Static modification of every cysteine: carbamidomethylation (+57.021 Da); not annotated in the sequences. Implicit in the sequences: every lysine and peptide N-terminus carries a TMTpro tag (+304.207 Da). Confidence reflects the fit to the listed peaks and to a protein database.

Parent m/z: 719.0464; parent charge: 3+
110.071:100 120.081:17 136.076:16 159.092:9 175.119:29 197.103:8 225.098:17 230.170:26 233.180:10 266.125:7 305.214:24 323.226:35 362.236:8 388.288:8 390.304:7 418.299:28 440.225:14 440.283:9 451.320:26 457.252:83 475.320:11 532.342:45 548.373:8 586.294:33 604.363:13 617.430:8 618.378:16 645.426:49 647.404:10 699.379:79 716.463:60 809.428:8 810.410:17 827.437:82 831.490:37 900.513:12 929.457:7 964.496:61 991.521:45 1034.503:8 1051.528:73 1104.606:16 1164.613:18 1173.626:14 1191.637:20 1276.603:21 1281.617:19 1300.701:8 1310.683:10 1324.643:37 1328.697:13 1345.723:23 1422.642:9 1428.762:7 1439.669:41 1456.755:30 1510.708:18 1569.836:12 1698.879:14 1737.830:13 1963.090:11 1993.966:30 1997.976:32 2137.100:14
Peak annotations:
ion	m/z
y1+ +R	175.119
y4+ +PAN	457.252
y5+ +E	586.294
y6+ +I	699.379
y7+ +Q	827.437
y8+ +H	964.496
y9+ +S	1051.528
y10+ +I	1164.613
y11+ +C	1324.643
y12+ +N(deam)	1439.669
y13+ +A	1510.708
y15+ +NL	1737.830
b1+ +I	418.299
b2+ +N	532.342
b3+ +L	645.426
b4+ +A	716.463
b5+ +N(deam)	831.490
b6+ +C	991.521
b7+ +I	1104.606
b8+ +S	1191.637
b9+ +H	1328.697
b10+ +Q	1456.755
b11+ +I	1569.836
b12+ +E	1698.879
y4-NH3+	440.225
y7-H2O+	809.428
y7-NH3+	810.410
y9-NH3+	1034.503
y12-NH3+	1422.642
b8-H2O+	1173.626
b9-H2O+	1310.683
a1+	390.304
a3+	617.430
a9+	1300.701
a10+	1428.762
int. SH-CO	197.103
int. SH	225.098
int. HQ	266.125
imm(H)	110.071
cleaved tag	305.214
Assignment: INLAN(deam)CISHQIEPANR
Chance of being right: 99%
PTMs: deamidation on N5
Elemental formula: C85[13C]7H152N26[15N]2O29S
Precursor error: -0.1 ppm
Cleavages seen: 13 of 15
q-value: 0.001
Measured neutral mass: 2154.117 Da
Order taken from the database: P13-N15

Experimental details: Sample species: Rattus norvegicus. Protease for the digest: trypsin. Acquisition instrument: Q Exactive HF.